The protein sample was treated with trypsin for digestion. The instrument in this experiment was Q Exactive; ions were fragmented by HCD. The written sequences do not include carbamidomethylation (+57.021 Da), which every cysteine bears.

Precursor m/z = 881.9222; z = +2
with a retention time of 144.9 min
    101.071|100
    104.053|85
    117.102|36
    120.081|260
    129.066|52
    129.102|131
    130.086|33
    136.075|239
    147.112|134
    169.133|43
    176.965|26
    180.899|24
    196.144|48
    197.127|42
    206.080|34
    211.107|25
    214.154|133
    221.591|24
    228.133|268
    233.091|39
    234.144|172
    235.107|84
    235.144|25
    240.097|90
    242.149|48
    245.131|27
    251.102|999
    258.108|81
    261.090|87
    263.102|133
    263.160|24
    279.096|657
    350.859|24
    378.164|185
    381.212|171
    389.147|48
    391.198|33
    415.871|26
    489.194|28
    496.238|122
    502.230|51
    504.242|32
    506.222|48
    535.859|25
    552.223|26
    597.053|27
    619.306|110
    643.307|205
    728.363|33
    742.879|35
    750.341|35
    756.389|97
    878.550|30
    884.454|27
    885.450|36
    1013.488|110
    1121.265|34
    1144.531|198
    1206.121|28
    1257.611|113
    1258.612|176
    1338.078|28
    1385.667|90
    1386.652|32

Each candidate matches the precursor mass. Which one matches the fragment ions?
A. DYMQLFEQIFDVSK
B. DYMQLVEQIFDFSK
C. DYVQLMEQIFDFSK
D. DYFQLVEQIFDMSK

DYVQLMEQIFDFSK, labeled C.

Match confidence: 0.99
Peak labels:
m/z 101.071: Imm-Q
m/z 104.053: Imm-M
m/z 120.081: Imm-F
m/z 129.102: y1-H2O+
m/z 130.086: y1-NH3+
m/z 136.075: Imm-Y
m/z 147.112: y1+
m/z 214.154: QL-CO internal
m/z 228.133: VQ internal
m/z 234.144: y2+
m/z 235.107: FS internal
m/z 240.097: EQ-H2O internal
m/z 242.149: QL internal
m/z 245.131: LM internal
m/z 251.102: a2+
m/z 258.108: EQ internal
m/z 261.090: ME internal
m/z 263.102: FD internal
m/z 279.096: b2+
m/z 378.164: b3+
m/z 381.212: y3+
m/z 389.147: MEQ internal
m/z 391.198: YVQ internal
m/z 489.194: b4-NH3+
m/z 496.238: y4+
m/z 502.230: QLME internal
m/z 504.242: QIFD internal
m/z 506.222: b4+
m/z 619.306: b5+
m/z 643.307: y5+
m/z 742.879: y12++
m/z 750.341: b6+
m/z 756.389: y6+
m/z 884.454: y7+
m/z 1013.488: y8+
m/z 1144.531: y9+
m/z 1257.611: y10+
m/z 1385.667: y11+